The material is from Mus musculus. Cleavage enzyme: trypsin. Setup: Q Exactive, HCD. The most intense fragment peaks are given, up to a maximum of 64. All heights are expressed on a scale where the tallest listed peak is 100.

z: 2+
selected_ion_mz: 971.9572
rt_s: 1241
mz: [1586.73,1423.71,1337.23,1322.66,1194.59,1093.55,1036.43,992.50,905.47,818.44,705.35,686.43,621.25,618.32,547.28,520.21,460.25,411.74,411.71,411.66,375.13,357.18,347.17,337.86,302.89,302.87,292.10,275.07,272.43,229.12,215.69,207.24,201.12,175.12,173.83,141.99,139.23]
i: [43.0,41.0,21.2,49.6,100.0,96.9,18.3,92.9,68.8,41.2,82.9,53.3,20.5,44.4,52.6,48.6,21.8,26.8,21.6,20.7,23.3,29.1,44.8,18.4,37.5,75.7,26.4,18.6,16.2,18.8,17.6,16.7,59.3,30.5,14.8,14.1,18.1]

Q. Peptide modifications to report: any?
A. Yes. Modification(s): dioxidation on M4.

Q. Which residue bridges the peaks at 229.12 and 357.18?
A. That is a gap of 128.06, so it matches glutamine (Q) (residue mass 128.06).

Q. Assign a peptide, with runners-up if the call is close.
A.
  DIQM[Dioxidation]TQTTSSLSASLGDR (90%)

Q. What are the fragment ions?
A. 175.12 -> y1, 201.12 -> a2, 229.12 -> b2, 292.10 -> internal QM[Dioxidation], 347.17 -> y3, 357.18 -> b3, 460.25 -> y4, 520.21 -> b4, 547.28 -> y5, 618.32 -> y6, 621.25 -> b5, 705.35 -> y7, 818.44 -> y8, 905.47 -> y9, 992.50 -> y10, 1093.55 -> y11, 1194.59 -> y12, 1322.66 -> y13, 1423.71 -> y14, 1586.73 -> y15

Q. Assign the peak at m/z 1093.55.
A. The peak at m/z 1093.55 comes from y11, that is, the last 11 residues (TSSLSASLGDR), charge 1+.